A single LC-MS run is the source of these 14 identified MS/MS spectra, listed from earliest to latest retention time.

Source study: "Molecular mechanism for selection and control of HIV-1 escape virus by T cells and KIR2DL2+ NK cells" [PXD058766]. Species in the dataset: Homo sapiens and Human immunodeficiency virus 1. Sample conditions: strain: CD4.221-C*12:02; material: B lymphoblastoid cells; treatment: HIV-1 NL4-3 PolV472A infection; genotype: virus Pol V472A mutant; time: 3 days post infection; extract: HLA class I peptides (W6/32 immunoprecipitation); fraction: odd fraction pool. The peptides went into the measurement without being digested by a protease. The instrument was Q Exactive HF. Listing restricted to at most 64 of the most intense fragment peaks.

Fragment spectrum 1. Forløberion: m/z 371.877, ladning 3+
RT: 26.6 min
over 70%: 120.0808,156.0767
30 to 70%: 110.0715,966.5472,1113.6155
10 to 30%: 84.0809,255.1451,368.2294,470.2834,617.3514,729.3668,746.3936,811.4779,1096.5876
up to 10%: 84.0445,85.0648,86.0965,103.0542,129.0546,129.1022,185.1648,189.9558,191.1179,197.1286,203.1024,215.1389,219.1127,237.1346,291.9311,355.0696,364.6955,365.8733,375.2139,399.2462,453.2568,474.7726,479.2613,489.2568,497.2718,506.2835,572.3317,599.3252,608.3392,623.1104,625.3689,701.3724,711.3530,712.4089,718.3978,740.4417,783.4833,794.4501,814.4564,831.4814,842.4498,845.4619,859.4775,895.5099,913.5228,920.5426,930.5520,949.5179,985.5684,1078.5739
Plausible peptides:
#1 FARNKEIVH | 0.99
Modified residues: none
Share of listed intensity explained: 80%
Bond coverage: 8 of 8
Neutral mass: 1112.609 Da
Residues whose order the peaks leave open: none
Ions assigned:
mz,ion
156.0767,y1
255.1451,y2
368.2294,y3
497.2718,y4
625.3689,y5
895.5099,y7
966.5472,y8
219.1127,b2
375.2139,b3
489.2568,b4
617.3514,b5
746.3936,b6
859.4775,b7
237.1346,y2-H2O
479.2613,y4-H2O
608.3392,y5-NH3
949.5179,y8-NH3
474.7726,y8-H2O++
729.3668,b6-NH3
364.6955,b6-H2O++
842.4498,b7-NH3
191.1179,a2
718.3978,a6
831.4814,a7
365.8733,precursor-H2O+++
1113.6155,precursor
399.2462,int(RNK)
470.2834,int(ARNK)
84.0445,E-H2O immonium
84.0809,K-NH3 immonium
86.0965,L/I immonium
110.0715,H immonium
120.0808,F immonium

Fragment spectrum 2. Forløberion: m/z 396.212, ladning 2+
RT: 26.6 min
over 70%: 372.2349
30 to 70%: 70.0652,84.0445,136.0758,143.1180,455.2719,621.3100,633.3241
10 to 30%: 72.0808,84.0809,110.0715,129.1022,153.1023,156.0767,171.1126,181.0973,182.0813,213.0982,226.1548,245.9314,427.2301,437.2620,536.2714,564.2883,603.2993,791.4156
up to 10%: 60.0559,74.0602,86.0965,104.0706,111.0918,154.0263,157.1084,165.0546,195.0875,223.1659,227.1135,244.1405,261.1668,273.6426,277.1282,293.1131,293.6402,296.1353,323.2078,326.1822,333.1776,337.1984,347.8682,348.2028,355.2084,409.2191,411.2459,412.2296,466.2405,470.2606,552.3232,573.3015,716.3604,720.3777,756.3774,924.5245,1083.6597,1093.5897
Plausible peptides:
#1 AVGHTLGH | 0.99
Modified residues: none
Share of listed intensity explained: 33%
Bond coverage: 7 of 7
Neutral mass: 790.409 Da
Residues whose order the peaks leave open: none
Ions assigned:
mz,ion
156.0767,y1
213.0982,y2
326.1822,y3
427.2301,y4
564.2883,y5
621.3100,y6
720.3777,y7
171.1126,b2
466.2405,b5
195.0875,y2-H2O
409.2191,y4-H2O
273.6426,y5-H2O++
603.2993,y6-H2O
153.1023,b2-H2O
143.1180,a2
791.4156,precursor
296.1353,int(GHT)
72.0808,V immonium
74.0602,T immonium
86.0965,L/I immonium
110.0715,H immonium

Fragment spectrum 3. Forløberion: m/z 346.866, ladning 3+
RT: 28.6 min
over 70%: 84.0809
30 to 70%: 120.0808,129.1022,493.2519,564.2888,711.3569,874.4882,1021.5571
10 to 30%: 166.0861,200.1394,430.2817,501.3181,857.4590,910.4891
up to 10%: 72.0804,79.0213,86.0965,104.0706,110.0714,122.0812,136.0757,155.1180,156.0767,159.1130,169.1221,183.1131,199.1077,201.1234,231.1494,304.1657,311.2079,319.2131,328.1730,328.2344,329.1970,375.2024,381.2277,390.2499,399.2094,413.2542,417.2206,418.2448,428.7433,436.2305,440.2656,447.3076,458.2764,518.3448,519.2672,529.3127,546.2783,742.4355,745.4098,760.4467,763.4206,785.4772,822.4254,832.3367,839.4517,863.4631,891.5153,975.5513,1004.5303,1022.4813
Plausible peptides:
#1 KAKFAGRNF | 0.99
Modified residues: none
Share of listed intensity explained: 53%
Bond coverage: 7 of 8
Neutral mass: 1037.576 Da
Residues whose order the peaks leave open: R7-N8
Ions assigned:
mz,ion
166.0861,y1
436.2305,y3
493.2519,y4
564.2888,y5
711.3569,y6
839.4517,y7
910.4891,y8
304.1657,y8+++
200.1394,b2
328.2344,b3
822.4254,y7-NH3
183.1131,b2-NH3
311.2079,b3-NH3
458.2764,b4-NH3
529.3127,b5-NH3
742.4355,b7-NH3
428.7433,b8-NH3++
328.1730,int(GRN)
399.2094,int(AGRN)
418.2448,int(AKFA)
84.0809,K-NH3 immonium
120.0808,F immonium

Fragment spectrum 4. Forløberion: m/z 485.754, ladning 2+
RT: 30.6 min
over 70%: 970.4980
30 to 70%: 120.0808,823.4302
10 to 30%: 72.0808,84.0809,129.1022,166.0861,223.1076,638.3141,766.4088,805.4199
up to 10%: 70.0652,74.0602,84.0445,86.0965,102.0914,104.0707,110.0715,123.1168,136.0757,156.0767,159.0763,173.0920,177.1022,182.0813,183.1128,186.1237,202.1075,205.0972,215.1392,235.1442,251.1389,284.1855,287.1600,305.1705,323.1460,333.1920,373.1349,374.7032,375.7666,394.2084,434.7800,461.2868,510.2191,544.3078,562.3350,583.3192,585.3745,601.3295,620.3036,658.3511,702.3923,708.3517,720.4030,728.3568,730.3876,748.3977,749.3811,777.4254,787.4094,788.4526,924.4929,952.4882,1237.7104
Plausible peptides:
#1 FGKKTGEGF | 0.99
Modified residues: none
Share of listed intensity explained: 65%
Bond coverage: 7 of 8
Neutral mass: 969.493 Da
Residues whose order the peaks leave open: G6-E7
Ions assigned:
mz,ion
166.0861,y1
223.1076,y2
510.2191,y5
638.3141,y6
766.4088,y7
823.4302,y8
205.0972,b2
333.1920,b3
461.2868,b4
562.3350,b5
748.3977,b7
374.7032,b7++
805.4199,b8
620.3036,y6-H2O
749.3811,y7-NH3
730.3876,b7-H2O
787.4094,b8-H2O
394.2084,b8-H2O++
177.1022,a2
720.4030,a7
777.4254,a8
970.4980,precursor
74.0602,T immonium
84.0445,E-H2O immonium
84.0809,K-NH3 immonium
120.0808,F immonium

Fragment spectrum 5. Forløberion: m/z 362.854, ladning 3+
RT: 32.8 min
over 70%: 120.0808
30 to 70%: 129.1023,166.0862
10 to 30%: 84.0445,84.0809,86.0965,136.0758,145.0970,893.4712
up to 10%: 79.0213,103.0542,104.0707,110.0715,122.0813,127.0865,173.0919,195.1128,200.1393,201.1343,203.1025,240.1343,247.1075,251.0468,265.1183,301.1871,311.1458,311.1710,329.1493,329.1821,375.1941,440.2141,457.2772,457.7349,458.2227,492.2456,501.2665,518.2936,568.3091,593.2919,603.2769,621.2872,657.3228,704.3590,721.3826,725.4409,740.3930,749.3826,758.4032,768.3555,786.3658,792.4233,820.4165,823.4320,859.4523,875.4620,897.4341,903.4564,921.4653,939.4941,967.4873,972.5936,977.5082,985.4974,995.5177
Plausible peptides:
#1 TAKEAKEYF | 0.99
Modified residues: none
Share of listed intensity explained: 65%
Bond coverage: 7 of 8
Neutral mass: 1085.540 Da
Residues whose order the peaks leave open: K6-E7
Ions assigned:
mz,ion
166.0862,y1
329.1493,y2
657.3228,y5
786.3658,y6
457.7349,y7++
985.4974,y8
173.0919,b2
301.1871,b3
501.2665,b5
758.4032,b7
921.4653,b8
768.3555,y6-H2O
897.4341,y7-NH3
967.4873,y8-H2O
740.3930,b7-H2O
903.4564,b8-H2O
145.0970,a2
893.4712,a8
200.1393,int(AK)
311.1710,int(AKE-H2O)
329.1821,int(AKE)
457.2772,int(KEAK)
458.2227,int(EAKE)
492.2456,int(AKEY)
84.0445,E-H2O immonium
84.0809,K-NH3 immonium
120.0808,F immonium
136.0758,Y immonium

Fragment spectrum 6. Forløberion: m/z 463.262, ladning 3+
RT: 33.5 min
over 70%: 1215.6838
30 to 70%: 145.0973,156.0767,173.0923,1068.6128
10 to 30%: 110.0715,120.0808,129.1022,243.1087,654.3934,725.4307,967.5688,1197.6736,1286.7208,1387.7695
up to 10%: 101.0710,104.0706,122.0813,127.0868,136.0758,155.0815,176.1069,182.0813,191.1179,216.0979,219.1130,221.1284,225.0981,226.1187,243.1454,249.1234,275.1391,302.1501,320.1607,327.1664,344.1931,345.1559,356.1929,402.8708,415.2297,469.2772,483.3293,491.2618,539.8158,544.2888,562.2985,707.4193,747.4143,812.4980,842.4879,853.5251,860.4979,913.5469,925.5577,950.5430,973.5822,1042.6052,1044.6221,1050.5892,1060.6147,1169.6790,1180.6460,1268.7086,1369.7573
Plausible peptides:
#1 TAFTNKAGKIISH | 0.99
Modified residues: none
Share of listed intensity explained: 83%
Bond coverage: 11 of 12
Neutral mass: 1386.764 Da
Residues whose order the peaks leave open: G8-K9
Ions assigned:
mz,ion
156.0767,y1
243.1087,y2
356.1929,y3
469.2772,y4
654.3934,y6
725.4307,y7
853.5251,y8
967.5688,y9
1068.6128,y10
1215.6838,y11
1286.7208,y12
173.0923,b2
320.1607,b3
225.0981,y2-H2O
707.4193,y7-H2O
950.5430,y9-NH3
1197.6736,y11-H2O
1268.7086,y12-H2O
155.0815,b2-H2O
302.1501,b3-H2O
145.0973,a2
1387.7695,precursor
191.1179,int(AF-CO)
216.0979,int(TN)
219.1130,int(AF)
221.1284,int(FT-CO)
243.1454,int(NK)
249.1234,int(FT)
344.1931,int(TNK)
415.2297,int(TNKA)
491.2618,int(FTNK)
110.0715,H immonium
120.0808,F immonium

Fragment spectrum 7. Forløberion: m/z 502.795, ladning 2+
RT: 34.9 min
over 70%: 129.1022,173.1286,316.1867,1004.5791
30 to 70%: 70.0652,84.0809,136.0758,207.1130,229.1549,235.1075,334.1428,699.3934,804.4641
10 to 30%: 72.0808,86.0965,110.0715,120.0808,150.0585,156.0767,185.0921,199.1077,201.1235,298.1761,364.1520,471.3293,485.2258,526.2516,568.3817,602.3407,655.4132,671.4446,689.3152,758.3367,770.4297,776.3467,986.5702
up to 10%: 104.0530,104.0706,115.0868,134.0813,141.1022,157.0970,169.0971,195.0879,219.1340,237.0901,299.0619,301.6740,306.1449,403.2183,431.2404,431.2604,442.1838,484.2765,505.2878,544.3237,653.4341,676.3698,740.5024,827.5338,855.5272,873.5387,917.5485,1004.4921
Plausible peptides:
#1 SIKKTLPSM | 0.99
Modified residues: none
Share of listed intensity explained: 40%
Bond coverage: 6 of 8
Neutral mass: 1003.575 Da
Residues whose order the peaks leave open: K4-L6
Ions assigned:
mz,ion
150.0585,y1
237.0901,y2
334.1428,y3
676.3698,y6
804.4641,y7
917.5485,y8
201.1235,b2
671.4446,b6
855.5272,b8
653.4341,b6-H2O
173.1286,a2
827.5338,a8
1004.5791,precursor
298.1761,int(LPS)
471.3293,int(IKKT)
70.0652,P immonium
84.0809,K-NH3 immonium
86.0965,L/I immonium
104.0530,M immonium
Looks chimeric with: YAAPPHVIH (2+), giving y1 156.0767, b2 235.1075, b3 306.1449, y4 505.2878, y5 602.3407, y6 699.3934, y7 770.4297

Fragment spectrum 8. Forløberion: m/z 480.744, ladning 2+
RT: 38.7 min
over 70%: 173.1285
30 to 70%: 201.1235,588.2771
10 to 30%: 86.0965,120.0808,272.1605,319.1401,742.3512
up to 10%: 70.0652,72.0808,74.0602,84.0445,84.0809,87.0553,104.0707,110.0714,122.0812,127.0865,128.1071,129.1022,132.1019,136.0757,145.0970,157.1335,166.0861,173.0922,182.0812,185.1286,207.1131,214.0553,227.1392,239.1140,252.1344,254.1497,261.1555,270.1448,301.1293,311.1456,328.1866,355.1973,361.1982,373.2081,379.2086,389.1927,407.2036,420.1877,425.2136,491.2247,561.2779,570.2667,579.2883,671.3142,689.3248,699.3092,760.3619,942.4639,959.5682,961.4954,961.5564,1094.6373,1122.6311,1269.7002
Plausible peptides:
#1 SLATPATHY | 0.99
Modified residues: none
Share of listed intensity explained: 79%
Bond coverage: 7 of 8
Neutral mass: 959.473 Da
Residues whose order the peaks leave open: S1-L2
Ions assigned:
mz,ion
182.0812,y1
319.1401,y2
420.1877,y3
491.2247,y4
588.2771,y5
689.3248,y6
760.3619,y7
201.1235,b2
272.1605,b3
373.2081,b4
301.1293,y2-H2O
570.2667,y5-H2O
671.3142,y6-H2O
742.3512,y7-H2O
254.1497,b3-H2O
355.1973,b4-H2O
173.1285,a2
145.0970,int(AT-CO)
157.1335,int(LA-CO)
173.0922,int(AT)
185.1286,int(LA)
239.1140,int(TH)
252.1344,int(ATP-H2O)
270.1448,int(ATP)
407.2036,int(PATH)
70.0652,P immonium
74.0602,T immonium
86.0965,L/I immonium
110.0714,H immonium
136.0757,Y immonium

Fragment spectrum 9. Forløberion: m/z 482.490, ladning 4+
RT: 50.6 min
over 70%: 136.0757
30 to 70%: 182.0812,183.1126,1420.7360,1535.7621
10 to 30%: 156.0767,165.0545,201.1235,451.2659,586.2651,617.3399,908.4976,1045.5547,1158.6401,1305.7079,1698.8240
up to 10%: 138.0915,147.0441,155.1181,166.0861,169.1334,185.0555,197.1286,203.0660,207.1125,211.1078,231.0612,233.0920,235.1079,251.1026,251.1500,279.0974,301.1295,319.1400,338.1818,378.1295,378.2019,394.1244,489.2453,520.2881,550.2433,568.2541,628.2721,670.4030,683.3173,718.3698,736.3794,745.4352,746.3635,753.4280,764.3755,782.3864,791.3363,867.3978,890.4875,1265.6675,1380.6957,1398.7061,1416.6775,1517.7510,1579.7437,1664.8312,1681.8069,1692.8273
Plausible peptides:
#1 EVYDDFLHYKKGIYH | 0.99
Modified residues: none
Share of listed intensity explained: 60%
Bond coverage: 12 of 14
Neutral mass: 1925.931 Da
Residues whose order the peaks leave open: E1-V2, G12-I13
Ions assigned:
mz,ion
156.0767,y1
319.1400,y2
489.2453,y4
617.3399,y5
745.4352,y6
908.4976,y7
1045.5547,y8
1158.6401,y9
1305.7079,y10
1420.7360,y11
1535.7621,y12
1698.8240,y13
301.1295,y2-H2O
1517.7510,y12-H2O
1681.8069,y13-NH3
211.1078,b2-H2O
201.1235,a2
203.0660,int(DD-CO)
231.0612,int(DD)
251.1026,int(YD-CO)
251.1500,int(LH)
279.0974,int(YD)
378.1295,int(DDF)
394.1244,int(YDD)
136.0757,Y immonium

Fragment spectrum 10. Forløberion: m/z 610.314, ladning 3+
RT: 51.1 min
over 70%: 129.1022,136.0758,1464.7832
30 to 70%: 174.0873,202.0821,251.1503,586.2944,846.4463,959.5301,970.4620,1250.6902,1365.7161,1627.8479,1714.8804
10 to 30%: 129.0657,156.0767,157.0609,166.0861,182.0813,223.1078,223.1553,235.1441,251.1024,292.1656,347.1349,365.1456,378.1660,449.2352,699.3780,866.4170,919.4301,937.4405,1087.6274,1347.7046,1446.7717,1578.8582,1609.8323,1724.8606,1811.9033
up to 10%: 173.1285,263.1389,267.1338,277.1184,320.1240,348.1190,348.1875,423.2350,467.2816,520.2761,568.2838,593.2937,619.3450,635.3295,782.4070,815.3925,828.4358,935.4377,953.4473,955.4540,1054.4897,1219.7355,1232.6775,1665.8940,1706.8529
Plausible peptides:
#1 NSYVDYKIFLHTNSK | 0.99
Modified residues: none
Share of listed intensity explained: 78%
Bond coverage: 12 of 14
Neutral mass: 1827.920 Da
Residues whose order the peaks leave open: N13-K15
Ions assigned:
mz,ion
348.1875,y3
449.2352,y4
586.2944,y5
699.3780,y6
846.4463,y7
959.5301,y8
1087.6274,y9
1250.6902,y10
1365.7161,y11
1464.7832,y12
1627.8479,y13
1714.8804,y14
202.0821,b2
365.1456,b3
129.1022,y1-H2O
166.0861,y3-NH3++
568.2838,y5-H2O
828.4358,y7-H2O
1232.6775,y10-H2O
1347.7046,y11-H2O
1446.7717,y12-H2O
1609.8323,y13-H2O
347.1349,b3-H2O
348.1190,b3-NH3
174.0873,a2
223.1078,int(SY-CO)
223.1553,int(LH-CO)
235.1441,int(YV-CO)
251.1024,int(SY)
251.1503,int(LH)
263.1389,int(YV)
292.1656,int(YK)
378.1660,int(YVD)
520.2761,int(DYKI)
136.0758,Y immonium

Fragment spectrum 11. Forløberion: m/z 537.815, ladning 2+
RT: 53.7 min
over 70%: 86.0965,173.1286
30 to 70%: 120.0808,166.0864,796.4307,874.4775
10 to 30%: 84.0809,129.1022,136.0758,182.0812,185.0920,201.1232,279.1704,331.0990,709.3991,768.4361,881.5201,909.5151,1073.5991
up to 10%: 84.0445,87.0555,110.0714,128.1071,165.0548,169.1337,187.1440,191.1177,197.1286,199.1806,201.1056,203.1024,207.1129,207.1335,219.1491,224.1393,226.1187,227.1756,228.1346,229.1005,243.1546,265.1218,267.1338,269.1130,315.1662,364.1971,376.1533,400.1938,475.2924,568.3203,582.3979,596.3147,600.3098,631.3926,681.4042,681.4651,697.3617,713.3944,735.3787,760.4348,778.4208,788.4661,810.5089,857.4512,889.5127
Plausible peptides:
#1 KIINIVEVM(ox) | 0.85
Modified residues: oxidation on M9
Share of listed intensity explained: 17%
Bond coverage: 3 of 8
Neutral mass: 1073.615 Da
Residues whose order the peaks leave open: K1-I5, V8-M9
Ions assigned:
mz,ion
265.1218,y2
582.3979,b5
681.4651,b6
810.5089,b7
376.1533,y3-H2O
84.0445,E-H2O immonium
84.0809,K-NH3 immonium
86.0965,L/I immonium
87.0555,N immonium
Looks chimeric with: SINERPVIF (2+), giving y1 166.0864, b2 201.1232, y2 279.1704, b3 315.1662, y4 475.2924, b5 600.3098, y5 631.3926, b6 697.3617, y6 760.4348, b7 796.4307, y7 874.4775, b8 909.5151

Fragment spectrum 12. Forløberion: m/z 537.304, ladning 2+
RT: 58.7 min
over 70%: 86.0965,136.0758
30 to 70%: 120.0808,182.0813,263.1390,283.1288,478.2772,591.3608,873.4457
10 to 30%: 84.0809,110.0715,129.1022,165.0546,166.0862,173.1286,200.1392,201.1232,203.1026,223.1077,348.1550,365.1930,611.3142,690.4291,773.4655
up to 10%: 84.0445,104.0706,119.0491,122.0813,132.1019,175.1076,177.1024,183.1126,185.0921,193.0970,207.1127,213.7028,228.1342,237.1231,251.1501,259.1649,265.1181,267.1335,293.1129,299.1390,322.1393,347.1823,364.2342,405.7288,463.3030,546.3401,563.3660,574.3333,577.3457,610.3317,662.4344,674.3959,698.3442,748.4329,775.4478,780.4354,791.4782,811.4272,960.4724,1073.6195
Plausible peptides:
#1 NIHLLVTTY | 0.99
Modified residues: none
Share of listed intensity explained: 60%
Bond coverage: 7 of 8
Neutral mass: 1072.593 Da
Residues whose order the peaks leave open: N1-I2
Ions assigned:
mz,ion
182.0813,y1
283.1288,y2
228.1342,b2
365.1930,b3
478.2772,b4
591.3608,b5
690.4291,b6
791.4782,b7
265.1181,y2-H2O
347.1823,b3-H2O
574.3333,b5-NH3
773.4655,b7-H2O
200.1392,a2
563.3660,a5
662.4344,a6
173.1286,int(VT-CO)
175.1076,int(TT-CO)
183.1126,int(VT-H2O)
185.0921,int(TT-H2O)
201.1232,int(VT)
203.1026,int(TT)
251.1501,int(IH)
364.2342,int(IHL)
463.3030,int(HLLV)
86.0965,L/I immonium
110.0715,H immonium
136.0758,Y immonium

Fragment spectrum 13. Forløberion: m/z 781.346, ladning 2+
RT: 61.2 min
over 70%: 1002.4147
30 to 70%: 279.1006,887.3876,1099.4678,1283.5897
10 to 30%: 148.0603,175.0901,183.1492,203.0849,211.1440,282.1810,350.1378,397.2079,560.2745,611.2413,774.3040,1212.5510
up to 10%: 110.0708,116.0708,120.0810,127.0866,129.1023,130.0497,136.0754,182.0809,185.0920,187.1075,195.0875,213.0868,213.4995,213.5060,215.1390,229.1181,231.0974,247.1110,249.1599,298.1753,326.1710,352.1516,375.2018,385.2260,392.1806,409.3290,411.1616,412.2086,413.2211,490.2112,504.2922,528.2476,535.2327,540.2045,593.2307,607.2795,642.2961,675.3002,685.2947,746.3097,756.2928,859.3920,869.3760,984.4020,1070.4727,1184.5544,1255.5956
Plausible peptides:
#1 HGSEEAYIDPIAME | 0.99
Modified residues: none
Share of listed intensity explained: 89%
Bond coverage: 11 of 13
Neutral mass: 1560.677 Da
Residues whose order the peaks leave open: H1-G2, S3-E4
Ions assigned:
mz,ion
148.0603,y1
279.1006,y2
350.1378,y3
560.2745,y5
675.3002,y6
195.0875,b2
411.1616,b4
540.2045,b5
611.2413,b6
774.3040,b7
887.3876,b8
1002.4147,b9
1099.4678,b10
1212.5510,b11
1283.5897,b12
642.2961,b12++
130.0497,y1-H2O
593.2307,b6-H2O
756.2928,b7-H2O
869.3760,b8-H2O
984.4020,b9-H2O
746.3097,a7
859.3920,a8
1184.5544,a11
1255.5956,a12
175.0901,int(AM-CO)
183.1492,int(PI-CO)
185.0920,int(DP-CO)
203.0849,int(AM)
211.1440,int(PI)
213.0868,int(DP)
229.1181,int(ID)
282.1810,int(PIA)
326.1710,int(IDP)
392.1806,int(YID)
397.2079,int(DPIA)
413.2211,int(PIAM)
110.0708,H immonium
136.0754,Y immonium

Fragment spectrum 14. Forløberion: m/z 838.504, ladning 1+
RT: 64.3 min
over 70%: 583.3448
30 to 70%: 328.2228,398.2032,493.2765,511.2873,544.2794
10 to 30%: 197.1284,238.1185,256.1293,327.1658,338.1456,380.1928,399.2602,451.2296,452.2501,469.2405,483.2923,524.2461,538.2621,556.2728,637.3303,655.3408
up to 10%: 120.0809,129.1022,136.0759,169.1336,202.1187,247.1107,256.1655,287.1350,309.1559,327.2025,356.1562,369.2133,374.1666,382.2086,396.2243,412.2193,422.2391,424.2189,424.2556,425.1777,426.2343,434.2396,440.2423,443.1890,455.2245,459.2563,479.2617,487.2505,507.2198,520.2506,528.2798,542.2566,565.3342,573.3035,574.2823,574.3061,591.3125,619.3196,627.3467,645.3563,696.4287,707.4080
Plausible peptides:
#1 AAIPSAPVL | 0.90
#2 VGVPSAPVL | 0.05
Another sequence also explains some of the peaks.
Modified residues: none
Share of listed intensity explained: 45%
Bond coverage: 5 of 8
Neutral mass: 837.497 Da
Residues whose order the peaks leave open: P4-S5, P7-V8
Ions assigned for the leading candidate:
mz,ion
328.2228,y3
399.2602,y4
583.3448,y6
696.4287,y7
256.1655,b3
511.2873,b6
707.4080,b8
565.3342,y6-H2O
422.2391,b5-H2O
493.2765,b6-H2O
483.2923,a6
238.1185,int(PSA-H2O)
256.1293,int(PSA)
369.2133,int(AIPS)
452.2501,int(PSAPV)